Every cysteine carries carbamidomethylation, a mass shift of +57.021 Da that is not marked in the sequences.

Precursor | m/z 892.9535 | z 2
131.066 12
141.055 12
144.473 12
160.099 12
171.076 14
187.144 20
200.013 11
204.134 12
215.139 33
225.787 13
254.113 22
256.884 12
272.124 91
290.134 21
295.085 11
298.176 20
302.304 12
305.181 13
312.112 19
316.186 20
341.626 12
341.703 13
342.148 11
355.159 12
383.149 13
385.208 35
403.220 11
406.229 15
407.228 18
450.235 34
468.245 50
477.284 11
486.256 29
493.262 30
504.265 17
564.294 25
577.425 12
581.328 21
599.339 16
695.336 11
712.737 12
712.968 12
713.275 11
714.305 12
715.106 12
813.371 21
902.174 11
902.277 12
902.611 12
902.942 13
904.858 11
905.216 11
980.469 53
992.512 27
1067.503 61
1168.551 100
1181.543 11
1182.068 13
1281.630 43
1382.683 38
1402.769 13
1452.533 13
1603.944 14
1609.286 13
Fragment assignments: y2 +GK at 204.13, y3 +T at 305.18, y4 +T at 406.23, y5 +S at 493.26, y6 +A at 564.29, y7 +M at 695.34, y10 +SPT at 980.47, y11 +S at 1067.50, y12 +T at 1168.55, y13 +L at 1281.63, y14 +T at 1382.68, b3 +STT at 290.13, b4 +L at 403.22, b5 +T at 504.27, b2-H2O at 171.08, b3-H2O at 272.12, b4-H2O at 385.21, b5-H2O at 486.26, b6-H2O at 599.34, int TL-CO at 187.14, int TL at 215.14, int TTL-H2O at 298.18, int TTL at 316.19
Peptide: STTLTLTSSPTMASTTGK - 99%
Mods: none; Monoisotopic mass: 1783.8873 Da; Mass error: +2.9 ppm; Matched intensity: 54%; Bond coverage: 12 of 17; Protein's organism: Phaffia rhodozyma; Observed mass: 1783.892 Da; Order taken from the database: S1-T3, S9-T11, G17-K18

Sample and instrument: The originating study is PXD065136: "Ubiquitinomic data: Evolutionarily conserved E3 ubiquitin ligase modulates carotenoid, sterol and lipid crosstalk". Biological source: Phaffia rhodozyma. Conditions of this sample: strain: CBS 6938; material: cells; time: 12 h culture; extract: K-ε-GG ubiquitin remnant peptide enrichment. Enzyme used for proteolysis: trypsin. Mass spectrometer: Q Exactive HF-X. Fragmentation method: HCD.